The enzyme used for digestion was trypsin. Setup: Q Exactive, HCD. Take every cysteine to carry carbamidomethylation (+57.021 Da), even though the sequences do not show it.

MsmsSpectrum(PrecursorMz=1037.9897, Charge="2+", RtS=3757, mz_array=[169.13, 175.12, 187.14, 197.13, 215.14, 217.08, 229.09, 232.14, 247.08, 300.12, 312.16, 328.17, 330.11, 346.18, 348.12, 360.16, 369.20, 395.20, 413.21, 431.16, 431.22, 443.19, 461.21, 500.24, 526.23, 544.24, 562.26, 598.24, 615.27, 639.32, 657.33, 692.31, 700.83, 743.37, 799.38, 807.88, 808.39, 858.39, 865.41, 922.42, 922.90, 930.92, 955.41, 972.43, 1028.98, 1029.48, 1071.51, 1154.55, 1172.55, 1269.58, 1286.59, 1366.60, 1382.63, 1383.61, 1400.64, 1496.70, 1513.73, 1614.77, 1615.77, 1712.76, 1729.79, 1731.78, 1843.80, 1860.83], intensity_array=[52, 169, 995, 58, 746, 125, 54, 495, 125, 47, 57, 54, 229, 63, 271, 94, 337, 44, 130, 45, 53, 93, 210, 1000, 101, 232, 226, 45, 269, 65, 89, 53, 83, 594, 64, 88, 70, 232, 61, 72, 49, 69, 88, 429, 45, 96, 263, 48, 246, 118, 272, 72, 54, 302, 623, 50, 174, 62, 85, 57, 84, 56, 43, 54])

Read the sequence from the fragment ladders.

Neutral precursor mass: 2073.965 Da, from m/z 1037.9897 at charge 2+.

Take water plus a proton (19.018) as the start and read the y series from the C-terminus:
y1 175.12: +156.10 = R
y2 232.14: +57.02 = G
y3 369.20: +137.06 = H
y4 500.24: +131.04 = M
y5 615.27: +115.03 = D
y6 743.37: +128.10 = K
y7 858.39: +115.02 = D
y8 972.43: +114.04 = N
y9 1071.51: +99.08 = V
y10 1172.55: +101.04 = T
y11 1286.59: +114.04 = N
y12 1400.64: +114.05 = N
y13 1513.73: +113.09 = L/I
y14 1614.77: +101.04 = T
y15 1729.79: +115.02 = D
y16 1860.83: +131.04 = M
Taking the last y ion from MH+ leaves 214.14 = a gap that fits L/I + T (order open)

For the b series, read from the N-terminus and start from a proton (1.007):
b2 215.14: +214.13 = a gap that fits L/I + T (order open)
b3 346.18: +131.04 = M
b4 461.21: +115.03 = D
b5 562.26: +101.05 = T

Combined: [214.13]MDTLNNTVNDKDMHGR. These steps give only the mass of each gap. I and L are not distinguished.

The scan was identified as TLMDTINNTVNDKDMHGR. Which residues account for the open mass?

214.13 = TL (calculated 214.132)
The peptide's calculated mass is 2073.957 Da.

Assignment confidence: 99%
Marked peaks:
175.12: y1
232.14: y2
369.20: y3
500.24: y4
615.27: y5
743.37: y6
858.39: y7
972.43: y8
1071.51: y9
1172.55: y10
1286.59: y11
1400.64: y12
700.83: y12++
1513.73: y13
1614.77: y14
1729.79: y15
865.41: y15++
1860.83: y16
930.92: y16++
215.14: b2
346.18: b3
461.21: b4
562.26: b5
922.42: b16++
598.24: y5-NH3
955.41: y8-NH3
1269.58: y11-NH3
1382.63: y12-H2O
1383.61: y12-NH3
692.31: y12-NH3++
1496.70: y13-NH3
799.38: y14-NH3++
1712.76: y15-NH3
197.13: b2-H2O
328.17: b3-H2O
443.19: b4-H2O
544.24: b5-H2O
657.33: b6-H2O
187.14: a2
1028.98: precursor-H2O++
1029.48: precursor-NH3++
217.08: DT internal
229.09: NN internal
247.08: MD internal
330.11: MDT-H2O internal
348.12: MDT internal
360.16: LMD internal
1615.77: y14 M+1